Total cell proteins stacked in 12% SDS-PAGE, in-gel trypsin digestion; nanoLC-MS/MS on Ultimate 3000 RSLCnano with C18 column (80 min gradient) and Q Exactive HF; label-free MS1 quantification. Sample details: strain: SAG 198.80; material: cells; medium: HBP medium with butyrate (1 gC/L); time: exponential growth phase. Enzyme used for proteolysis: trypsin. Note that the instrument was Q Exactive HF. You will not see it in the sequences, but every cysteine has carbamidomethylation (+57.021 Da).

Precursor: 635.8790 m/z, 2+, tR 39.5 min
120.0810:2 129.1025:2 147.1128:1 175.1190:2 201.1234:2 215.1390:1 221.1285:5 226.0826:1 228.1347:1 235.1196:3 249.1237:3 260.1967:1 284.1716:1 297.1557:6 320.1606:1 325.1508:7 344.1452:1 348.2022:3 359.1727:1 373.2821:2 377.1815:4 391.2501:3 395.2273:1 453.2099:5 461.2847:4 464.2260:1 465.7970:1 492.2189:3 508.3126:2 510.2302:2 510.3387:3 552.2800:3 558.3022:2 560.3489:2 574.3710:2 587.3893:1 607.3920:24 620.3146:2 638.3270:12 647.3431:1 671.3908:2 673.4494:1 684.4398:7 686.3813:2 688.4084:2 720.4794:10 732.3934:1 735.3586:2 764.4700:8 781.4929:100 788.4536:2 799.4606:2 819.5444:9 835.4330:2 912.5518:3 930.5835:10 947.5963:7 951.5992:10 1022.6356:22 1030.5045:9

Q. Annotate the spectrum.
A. y1+ 175.1190; y5+ 587.3893; y6+ 684.4398; y7+ 781.4929; y7++ 391.2501; y9+ 951.5992; y10+ 1022.6356; b2+ 249.1237; b3+ 320.1606; b4+ 377.1815; y7-NH3+ 764.4700; b4-H2O+ 359.1727; a2+ 221.1285; int SI 201.1234; int IPPS 395.2273; int PPSII 508.3126; immonium F 120.0810

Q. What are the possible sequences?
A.
- TFAGIPPSIIVR, 99%

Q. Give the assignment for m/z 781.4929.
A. m/z 781.4929 is assigned as y7+, that is, the last 7 residues (PPSIIVR), charge 1+.

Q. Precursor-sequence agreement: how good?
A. The m/z should be 635.8795 in theory, so the error is -0.8 ppm.

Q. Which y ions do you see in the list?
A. y1, y5, y6, y7, y9 and y10.